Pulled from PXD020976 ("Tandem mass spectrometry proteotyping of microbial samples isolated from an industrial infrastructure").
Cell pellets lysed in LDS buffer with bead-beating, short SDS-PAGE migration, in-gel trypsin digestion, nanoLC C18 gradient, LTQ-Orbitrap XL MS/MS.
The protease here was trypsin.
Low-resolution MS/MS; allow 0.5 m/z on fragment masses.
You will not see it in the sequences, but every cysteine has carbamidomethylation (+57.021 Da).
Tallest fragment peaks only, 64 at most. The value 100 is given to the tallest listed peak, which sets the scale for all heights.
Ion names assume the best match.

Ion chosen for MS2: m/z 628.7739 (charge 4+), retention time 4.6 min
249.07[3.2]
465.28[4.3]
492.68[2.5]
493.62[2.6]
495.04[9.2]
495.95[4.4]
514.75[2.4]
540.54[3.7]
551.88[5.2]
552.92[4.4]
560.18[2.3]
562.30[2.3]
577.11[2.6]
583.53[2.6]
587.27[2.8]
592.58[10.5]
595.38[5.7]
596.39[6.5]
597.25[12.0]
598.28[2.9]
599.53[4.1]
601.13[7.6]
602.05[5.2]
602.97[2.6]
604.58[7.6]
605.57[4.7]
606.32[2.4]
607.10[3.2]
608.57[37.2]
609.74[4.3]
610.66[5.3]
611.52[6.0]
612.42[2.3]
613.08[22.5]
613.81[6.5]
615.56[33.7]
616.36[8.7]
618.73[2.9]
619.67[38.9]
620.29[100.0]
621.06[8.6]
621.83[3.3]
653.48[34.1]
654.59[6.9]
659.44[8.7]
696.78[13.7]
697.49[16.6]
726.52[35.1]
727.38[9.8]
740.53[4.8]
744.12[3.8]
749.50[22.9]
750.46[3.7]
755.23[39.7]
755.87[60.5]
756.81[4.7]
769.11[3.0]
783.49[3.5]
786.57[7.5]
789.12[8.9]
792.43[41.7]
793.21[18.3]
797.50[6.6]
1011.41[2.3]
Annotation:
- 249.07: b2
- 653.48: y14^2
- 696.78: y15^2
- 726.52: y24^3
- 740.53: y16^2
- 749.50: y25-H2O^3
- 789.12: y26^3 or y18-NH3^2
Candidate peptides:
1) M(ox)TSSDRPGAGGSSGGSDRPGGSGSRES - 0.98
Calculated mass: 2511.0640 Da | Error: +1.0 ppm | Bond coverage: 5 of 26 | Stretches of unproven order: M1-T2, S4-G11, G14-S27